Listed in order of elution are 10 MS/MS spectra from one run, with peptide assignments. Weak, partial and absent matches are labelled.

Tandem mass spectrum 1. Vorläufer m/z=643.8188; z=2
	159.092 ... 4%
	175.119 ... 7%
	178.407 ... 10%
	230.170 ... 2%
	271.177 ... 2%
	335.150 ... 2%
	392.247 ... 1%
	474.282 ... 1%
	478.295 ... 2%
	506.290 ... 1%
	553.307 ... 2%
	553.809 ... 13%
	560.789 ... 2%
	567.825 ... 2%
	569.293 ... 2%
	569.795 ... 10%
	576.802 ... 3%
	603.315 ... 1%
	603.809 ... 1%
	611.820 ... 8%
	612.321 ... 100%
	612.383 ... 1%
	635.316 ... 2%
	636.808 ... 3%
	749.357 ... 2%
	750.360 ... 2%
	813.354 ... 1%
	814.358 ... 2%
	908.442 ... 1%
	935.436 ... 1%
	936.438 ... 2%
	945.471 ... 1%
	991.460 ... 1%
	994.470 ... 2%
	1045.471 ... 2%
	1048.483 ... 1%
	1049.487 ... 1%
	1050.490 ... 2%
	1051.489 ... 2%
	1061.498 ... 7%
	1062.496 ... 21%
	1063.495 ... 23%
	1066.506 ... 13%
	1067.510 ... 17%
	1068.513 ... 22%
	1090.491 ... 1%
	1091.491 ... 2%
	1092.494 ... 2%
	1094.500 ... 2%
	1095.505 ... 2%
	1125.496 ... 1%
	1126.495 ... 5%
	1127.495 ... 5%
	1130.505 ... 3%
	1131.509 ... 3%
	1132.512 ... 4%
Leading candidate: [TMTpro]-SNM[Oxidation]C[Carbamidomethyl]WLR, strong, 90%
Fragment annotation:
m/z 611.820: precursor-CH4SO++
m/z 175.119: y1
m/z 159.092: Imm-W
m/z 749.357: b4-CH4SO
m/z 478.295: a2
m/z 271.177: y2-NH3
m/z 1095.505: b6-H2O isotope
m/z 1094.500: b6-H2O
m/z 506.290: b2
m/z 813.354: b4
m/z 392.247: b1
m/z 474.282: y3
m/z 935.436: b5-CH4SO

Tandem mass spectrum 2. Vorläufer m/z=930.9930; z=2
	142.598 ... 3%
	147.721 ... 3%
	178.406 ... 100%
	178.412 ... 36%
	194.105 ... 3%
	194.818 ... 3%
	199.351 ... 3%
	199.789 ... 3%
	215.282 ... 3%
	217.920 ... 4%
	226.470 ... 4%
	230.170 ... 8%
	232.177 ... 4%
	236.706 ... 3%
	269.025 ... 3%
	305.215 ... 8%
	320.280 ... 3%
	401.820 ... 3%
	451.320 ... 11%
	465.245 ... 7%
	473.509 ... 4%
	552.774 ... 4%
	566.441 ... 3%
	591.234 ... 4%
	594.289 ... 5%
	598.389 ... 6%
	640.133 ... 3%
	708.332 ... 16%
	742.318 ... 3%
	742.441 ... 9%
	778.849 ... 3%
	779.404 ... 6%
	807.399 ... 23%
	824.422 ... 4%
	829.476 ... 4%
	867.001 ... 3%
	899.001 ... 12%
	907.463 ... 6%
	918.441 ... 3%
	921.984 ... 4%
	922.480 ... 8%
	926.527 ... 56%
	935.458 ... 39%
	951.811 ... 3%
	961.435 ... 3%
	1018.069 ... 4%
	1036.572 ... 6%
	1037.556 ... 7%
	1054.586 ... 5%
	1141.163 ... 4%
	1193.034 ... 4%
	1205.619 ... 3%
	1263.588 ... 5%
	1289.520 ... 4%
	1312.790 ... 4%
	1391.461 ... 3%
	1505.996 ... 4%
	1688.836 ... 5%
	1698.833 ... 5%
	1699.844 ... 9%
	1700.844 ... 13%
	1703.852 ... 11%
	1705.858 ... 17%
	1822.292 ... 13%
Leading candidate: [TMTpro]-C[Carbamidomethyl]ENVQPSGSFK[TMTpro], very strong, 99%
Fragment annotation:
m/z 926.527: y6
m/z 935.458: b5
m/z 807.399: b4
m/z 708.332: b3
m/z 451.320: y1
m/z 742.441: y4
m/z 922.480: precursor-NH3++
m/z 305.215: tag ion
m/z 465.245: b1
m/z 1037.556: y7-NH3
m/z 779.404: a4
m/z 1036.572: y7-H2O
m/z 907.463: a5
m/z 598.389: y2
m/z 1054.586: y7
m/z 594.289: b2
m/z 1263.588: b9
m/z 921.984: precursor-H2O++
m/z 829.476: y5

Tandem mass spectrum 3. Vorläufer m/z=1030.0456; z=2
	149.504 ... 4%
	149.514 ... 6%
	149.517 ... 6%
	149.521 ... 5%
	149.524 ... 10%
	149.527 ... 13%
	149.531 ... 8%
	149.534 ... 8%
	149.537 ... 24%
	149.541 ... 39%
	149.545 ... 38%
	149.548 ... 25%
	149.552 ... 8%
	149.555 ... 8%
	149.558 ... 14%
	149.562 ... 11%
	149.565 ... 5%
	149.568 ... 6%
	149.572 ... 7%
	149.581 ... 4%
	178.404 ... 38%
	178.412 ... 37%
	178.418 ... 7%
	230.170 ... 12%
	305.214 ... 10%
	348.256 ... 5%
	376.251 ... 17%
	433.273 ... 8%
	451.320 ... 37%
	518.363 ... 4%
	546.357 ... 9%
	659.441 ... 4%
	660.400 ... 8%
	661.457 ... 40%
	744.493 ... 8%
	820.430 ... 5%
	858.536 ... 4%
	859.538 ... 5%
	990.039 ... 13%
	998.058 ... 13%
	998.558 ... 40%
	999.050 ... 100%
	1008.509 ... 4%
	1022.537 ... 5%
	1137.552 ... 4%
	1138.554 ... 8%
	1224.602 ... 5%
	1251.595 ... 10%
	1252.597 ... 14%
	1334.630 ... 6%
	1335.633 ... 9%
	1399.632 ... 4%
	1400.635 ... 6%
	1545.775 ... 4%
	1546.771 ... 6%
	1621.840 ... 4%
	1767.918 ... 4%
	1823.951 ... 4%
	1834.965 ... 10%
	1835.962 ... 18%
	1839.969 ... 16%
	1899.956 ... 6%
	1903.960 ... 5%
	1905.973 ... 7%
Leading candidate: [TMTpro]-AGLNC[Carbamidomethyl]STENM[Oxidation]PIK[TMTpro], very strong, 99%
Fragment annotation:
m/z 661.457: y3
m/z 451.320: y1
m/z 376.251: b1
m/z 1252.597: b9 isotope
m/z 1251.595: b9
m/z 305.214: tag ion
m/z 1335.633: b10-CH4SO isotope
m/z 546.357: b3
m/z 660.400: b4
m/z 433.273: b2
m/z 744.493: y4-CH4SO
m/z 1334.630: b10-CH4SO
m/z 348.256: a1
m/z 820.430: b5
m/z 1137.552: b8
m/z 518.363: a3
m/z 1008.509: b7
m/z 858.536: y5-CH4SO

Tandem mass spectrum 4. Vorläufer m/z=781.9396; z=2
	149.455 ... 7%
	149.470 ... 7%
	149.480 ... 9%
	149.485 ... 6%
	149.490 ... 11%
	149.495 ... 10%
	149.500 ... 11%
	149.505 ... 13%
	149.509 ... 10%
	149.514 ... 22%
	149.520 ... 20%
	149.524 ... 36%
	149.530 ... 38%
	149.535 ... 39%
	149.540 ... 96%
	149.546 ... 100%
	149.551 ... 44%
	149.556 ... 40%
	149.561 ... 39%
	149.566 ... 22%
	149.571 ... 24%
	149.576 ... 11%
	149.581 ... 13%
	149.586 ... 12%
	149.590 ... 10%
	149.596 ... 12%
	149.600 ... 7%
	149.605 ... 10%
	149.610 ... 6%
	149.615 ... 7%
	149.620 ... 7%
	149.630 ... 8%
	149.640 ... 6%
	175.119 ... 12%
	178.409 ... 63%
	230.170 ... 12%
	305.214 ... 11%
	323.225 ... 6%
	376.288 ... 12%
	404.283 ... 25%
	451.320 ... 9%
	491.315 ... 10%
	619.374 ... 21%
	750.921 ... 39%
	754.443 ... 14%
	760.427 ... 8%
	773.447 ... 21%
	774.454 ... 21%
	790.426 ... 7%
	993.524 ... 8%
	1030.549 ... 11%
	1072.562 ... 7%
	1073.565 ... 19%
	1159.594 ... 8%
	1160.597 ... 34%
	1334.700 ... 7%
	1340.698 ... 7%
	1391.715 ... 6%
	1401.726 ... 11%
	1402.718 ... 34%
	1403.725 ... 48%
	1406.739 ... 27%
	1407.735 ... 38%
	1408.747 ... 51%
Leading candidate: [TMTpro]-VSPSDTTPLVSR, strong, 90%
Fragment annotation:
m/z 404.283: b1
m/z 773.447: y7
m/z 175.119: y1
m/z 376.288: a1
m/z 305.214: tag ion
m/z 491.315: b2
m/z 1159.594: y11
m/z 1072.562: y10
m/z 790.426: b5

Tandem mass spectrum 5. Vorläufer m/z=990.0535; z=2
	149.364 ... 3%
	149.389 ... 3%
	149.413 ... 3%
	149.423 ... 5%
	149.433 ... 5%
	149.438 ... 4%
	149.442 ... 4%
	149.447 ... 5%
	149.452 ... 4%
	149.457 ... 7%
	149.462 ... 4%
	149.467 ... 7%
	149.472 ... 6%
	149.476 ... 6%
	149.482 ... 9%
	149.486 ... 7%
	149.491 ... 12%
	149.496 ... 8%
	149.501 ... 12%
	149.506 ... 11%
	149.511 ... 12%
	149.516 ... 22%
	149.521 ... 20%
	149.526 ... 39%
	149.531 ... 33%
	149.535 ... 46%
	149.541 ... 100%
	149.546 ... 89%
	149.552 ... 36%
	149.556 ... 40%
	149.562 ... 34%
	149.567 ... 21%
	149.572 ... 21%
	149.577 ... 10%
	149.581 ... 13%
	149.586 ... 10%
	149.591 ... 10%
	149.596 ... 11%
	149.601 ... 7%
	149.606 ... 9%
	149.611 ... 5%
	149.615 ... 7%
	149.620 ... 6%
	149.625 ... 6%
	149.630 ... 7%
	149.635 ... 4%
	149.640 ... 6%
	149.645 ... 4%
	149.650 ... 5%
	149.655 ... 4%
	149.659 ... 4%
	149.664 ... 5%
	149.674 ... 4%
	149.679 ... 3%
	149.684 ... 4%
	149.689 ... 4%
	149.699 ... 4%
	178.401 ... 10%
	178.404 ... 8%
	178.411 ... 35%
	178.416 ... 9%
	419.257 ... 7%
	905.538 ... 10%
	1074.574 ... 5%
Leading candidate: [TMTpro]-NPTQSLEPNVGSK[TMTpro], weak, 60%
Fragment annotation:
m/z 905.538: y6
m/z 419.257: b1
m/z 1074.574: b7

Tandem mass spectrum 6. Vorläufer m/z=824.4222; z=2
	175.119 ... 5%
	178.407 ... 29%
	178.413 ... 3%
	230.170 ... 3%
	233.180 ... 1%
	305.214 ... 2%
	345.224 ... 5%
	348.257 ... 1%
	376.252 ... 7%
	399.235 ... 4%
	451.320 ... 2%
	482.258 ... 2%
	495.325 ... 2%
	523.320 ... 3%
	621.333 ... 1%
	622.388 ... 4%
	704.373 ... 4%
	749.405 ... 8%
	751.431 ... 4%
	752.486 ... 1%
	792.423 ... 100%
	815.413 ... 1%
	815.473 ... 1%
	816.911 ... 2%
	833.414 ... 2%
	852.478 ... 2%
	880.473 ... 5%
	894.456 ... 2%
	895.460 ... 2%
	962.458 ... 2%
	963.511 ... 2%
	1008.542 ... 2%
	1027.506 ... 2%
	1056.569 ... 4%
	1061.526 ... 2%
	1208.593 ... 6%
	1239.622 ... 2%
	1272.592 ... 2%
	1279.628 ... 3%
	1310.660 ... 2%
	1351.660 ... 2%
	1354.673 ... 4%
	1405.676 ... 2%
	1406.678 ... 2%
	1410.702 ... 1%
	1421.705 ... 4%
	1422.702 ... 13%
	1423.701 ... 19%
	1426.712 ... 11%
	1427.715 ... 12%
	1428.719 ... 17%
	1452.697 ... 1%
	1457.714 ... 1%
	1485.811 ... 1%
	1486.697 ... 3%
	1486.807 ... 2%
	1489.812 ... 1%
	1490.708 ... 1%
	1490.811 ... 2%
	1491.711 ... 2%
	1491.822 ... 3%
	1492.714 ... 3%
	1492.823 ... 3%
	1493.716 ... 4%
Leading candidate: [TMTpro]-AFVEEM[Oxidation]FEAVR, strong, 90%
Fragment annotation:
m/z 792.423: precursor-CH4SO++
m/z 376.252: b1
m/z 1208.593: y10-CH4SO
m/z 880.473: b5
m/z 175.119: y1
m/z 345.224: y3
m/z 751.431: b4
m/z 622.388: b3
m/z 704.373: y6-CH4SO
m/z 523.320: b2
m/z 305.214: tag ion
m/z 833.414: y7-CH4SO
m/z 962.458: y8-CH4SO
m/z 852.478: a5
m/z 963.511: b6-CH4SO
m/z 1239.622: b8-CH4SO
m/z 1061.526: y9-CH4SO
m/z 1310.660: b9-CH4SO
m/z 1272.592: y10
m/z 1027.506: b6
m/z 495.325: a2
m/z 348.257: a1
m/z 815.413: precursor-H2O++
m/z 621.333: y5

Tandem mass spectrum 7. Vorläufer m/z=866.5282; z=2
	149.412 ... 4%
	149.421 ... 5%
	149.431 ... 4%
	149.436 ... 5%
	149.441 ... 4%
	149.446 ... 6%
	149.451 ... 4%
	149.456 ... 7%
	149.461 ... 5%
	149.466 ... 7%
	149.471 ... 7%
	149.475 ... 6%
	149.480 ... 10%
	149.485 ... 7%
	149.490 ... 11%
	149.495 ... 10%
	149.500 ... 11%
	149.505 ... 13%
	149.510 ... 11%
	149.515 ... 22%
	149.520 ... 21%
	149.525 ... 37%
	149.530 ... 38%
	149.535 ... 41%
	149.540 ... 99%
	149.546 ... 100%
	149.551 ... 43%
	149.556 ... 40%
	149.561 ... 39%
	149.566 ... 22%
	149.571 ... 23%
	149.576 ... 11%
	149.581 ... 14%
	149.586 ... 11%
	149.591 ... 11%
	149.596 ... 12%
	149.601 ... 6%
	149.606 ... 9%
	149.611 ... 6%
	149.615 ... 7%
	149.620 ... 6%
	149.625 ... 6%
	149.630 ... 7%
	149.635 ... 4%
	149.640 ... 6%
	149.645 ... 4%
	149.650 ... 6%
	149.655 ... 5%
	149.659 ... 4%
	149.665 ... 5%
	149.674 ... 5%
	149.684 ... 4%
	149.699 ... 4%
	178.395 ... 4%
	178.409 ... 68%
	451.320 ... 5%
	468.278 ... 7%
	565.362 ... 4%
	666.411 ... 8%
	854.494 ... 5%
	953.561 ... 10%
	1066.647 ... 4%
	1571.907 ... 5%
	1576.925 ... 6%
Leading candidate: [TMTpro]-YLTTAVITNK[TMTpro], strong, 90%
Fragment annotation:
m/z 953.561: b6
m/z 666.411: y3
m/z 468.278: b1
m/z 451.320: y1
m/z 854.494: b5
m/z 1066.647: b7
m/z 565.362: y2

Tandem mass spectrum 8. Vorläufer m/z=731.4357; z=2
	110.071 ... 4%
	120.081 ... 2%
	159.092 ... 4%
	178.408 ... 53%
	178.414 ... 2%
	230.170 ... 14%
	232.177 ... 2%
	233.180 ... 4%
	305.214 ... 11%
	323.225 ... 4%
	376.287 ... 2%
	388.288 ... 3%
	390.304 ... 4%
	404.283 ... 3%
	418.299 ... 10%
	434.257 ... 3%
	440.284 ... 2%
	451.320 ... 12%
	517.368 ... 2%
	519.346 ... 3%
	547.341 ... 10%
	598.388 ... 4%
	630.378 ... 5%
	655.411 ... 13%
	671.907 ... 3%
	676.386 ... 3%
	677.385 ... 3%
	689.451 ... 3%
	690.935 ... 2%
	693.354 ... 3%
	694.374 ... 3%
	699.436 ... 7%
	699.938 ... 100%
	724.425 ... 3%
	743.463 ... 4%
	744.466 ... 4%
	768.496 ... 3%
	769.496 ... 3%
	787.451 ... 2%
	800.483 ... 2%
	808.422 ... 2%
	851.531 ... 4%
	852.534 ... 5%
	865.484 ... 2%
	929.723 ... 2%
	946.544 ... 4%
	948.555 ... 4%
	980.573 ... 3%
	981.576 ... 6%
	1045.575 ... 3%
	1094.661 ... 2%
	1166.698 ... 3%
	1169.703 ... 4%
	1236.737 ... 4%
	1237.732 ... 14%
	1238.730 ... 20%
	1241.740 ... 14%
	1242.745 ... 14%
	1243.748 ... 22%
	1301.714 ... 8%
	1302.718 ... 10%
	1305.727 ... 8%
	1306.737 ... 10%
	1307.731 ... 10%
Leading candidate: [TMTpro]-LEM[Oxidation]IGFK[TMTpro], strong, 90%
Fragment annotation:
m/z 655.411: y3
m/z 451.320: y1
m/z 305.214: tag ion
m/z 418.299: b1
m/z 547.341: b2
m/z 699.436: precursor-CH4SO++
m/z 630.378: b3-CH4SO
m/z 390.304: a1
m/z 851.531: y5-CH4SO
m/z 743.463: b4-CH4SO
m/z 598.388: y2
m/z 768.496: y4
m/z 980.573: y6-CH4SO
m/z 694.374: b3
m/z 519.346: a2
m/z 800.483: b5-CH4SO
m/z 120.081: Imm-F

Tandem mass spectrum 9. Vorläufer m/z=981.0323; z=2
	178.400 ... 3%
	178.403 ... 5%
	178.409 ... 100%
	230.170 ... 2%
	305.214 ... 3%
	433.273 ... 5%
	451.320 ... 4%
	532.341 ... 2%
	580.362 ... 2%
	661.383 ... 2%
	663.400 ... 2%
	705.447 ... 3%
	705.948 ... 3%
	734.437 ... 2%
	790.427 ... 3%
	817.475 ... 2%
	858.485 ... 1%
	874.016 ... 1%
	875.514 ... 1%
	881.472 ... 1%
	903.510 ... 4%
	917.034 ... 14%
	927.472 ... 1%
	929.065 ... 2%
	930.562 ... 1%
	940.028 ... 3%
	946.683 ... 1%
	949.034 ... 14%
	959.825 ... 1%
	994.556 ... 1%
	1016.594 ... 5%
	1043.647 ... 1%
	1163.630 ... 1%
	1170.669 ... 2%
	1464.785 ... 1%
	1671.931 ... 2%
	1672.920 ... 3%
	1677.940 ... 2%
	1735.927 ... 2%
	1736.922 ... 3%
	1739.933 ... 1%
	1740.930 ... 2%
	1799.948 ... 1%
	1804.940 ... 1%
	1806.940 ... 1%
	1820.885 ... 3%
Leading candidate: [TMTpro]-QVEELLM[Oxidation]AM[Oxidation]EK[TMTpro], strong, 90%
Fragment annotation:
m/z 949.034: precursor-CH4SO++
m/z 1016.594: b6
m/z 433.273: b1
m/z 451.320: y1
m/z 903.510: b5
m/z 790.427: b4
m/z 305.214: tag ion
m/z 663.400: y3-CH4SO
m/z 661.383: b3
m/z 1170.669: b8-CH4SO
m/z 532.341: b2
m/z 734.437: y4-CH4SO
m/z 580.362: y2
m/z 1464.785: y10-CH4SO
m/z 1163.630: b7
m/z 881.472: y5-CH4SO
m/z 875.514: a5
m/z 994.556: y6-CH4SO

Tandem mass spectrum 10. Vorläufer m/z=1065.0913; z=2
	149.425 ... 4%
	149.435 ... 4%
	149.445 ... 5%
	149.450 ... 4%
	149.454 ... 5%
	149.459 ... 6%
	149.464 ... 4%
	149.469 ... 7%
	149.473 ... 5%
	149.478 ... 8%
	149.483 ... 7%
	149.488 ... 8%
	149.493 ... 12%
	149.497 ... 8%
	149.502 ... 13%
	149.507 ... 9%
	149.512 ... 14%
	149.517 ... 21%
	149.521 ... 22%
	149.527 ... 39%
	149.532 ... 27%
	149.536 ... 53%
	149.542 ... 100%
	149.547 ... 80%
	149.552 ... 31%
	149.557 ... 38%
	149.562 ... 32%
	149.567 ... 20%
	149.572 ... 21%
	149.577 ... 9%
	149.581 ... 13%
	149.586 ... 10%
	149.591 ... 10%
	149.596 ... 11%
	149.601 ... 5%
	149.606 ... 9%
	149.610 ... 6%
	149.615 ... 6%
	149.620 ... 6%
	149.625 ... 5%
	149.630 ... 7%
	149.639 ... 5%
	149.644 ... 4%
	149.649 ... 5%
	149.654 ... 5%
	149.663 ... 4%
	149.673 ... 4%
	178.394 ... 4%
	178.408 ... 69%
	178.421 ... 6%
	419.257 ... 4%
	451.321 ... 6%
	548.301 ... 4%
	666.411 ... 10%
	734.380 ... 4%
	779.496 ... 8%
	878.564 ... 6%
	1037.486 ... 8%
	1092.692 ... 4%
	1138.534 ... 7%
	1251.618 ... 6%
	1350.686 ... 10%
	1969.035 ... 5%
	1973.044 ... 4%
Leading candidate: [TMTpro]-NEWTSDTIVLSQK[TMTpro], strong, 90%
Fragment annotation:
m/z 666.411: y3
m/z 1350.686: b9
m/z 1037.486: b6
m/z 779.496: y4
m/z 1138.534: b7
m/z 1251.618: b8
m/z 878.564: y5
m/z 451.321: y1
m/z 548.301: b2
m/z 734.380: b3
m/z 419.257: b1
m/z 1092.692: y7

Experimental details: Source organism: Homo sapiens. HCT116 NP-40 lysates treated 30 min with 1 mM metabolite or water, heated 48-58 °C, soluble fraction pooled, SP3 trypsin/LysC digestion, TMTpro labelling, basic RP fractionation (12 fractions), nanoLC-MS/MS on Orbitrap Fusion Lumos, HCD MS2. Sample details: strain: HCT116; material: cell lysate; extract: soluble fraction after 48-58 °C heat gradient; multiplexed treatments: water control, O-acetyl-ADP-ribose, ADP-ribose, nicotinamide, NAD, AMP (1 mM each). Digested with trypsin. Mass spectrometer Orbitrap Fusion Lumos, fragmentation HCD.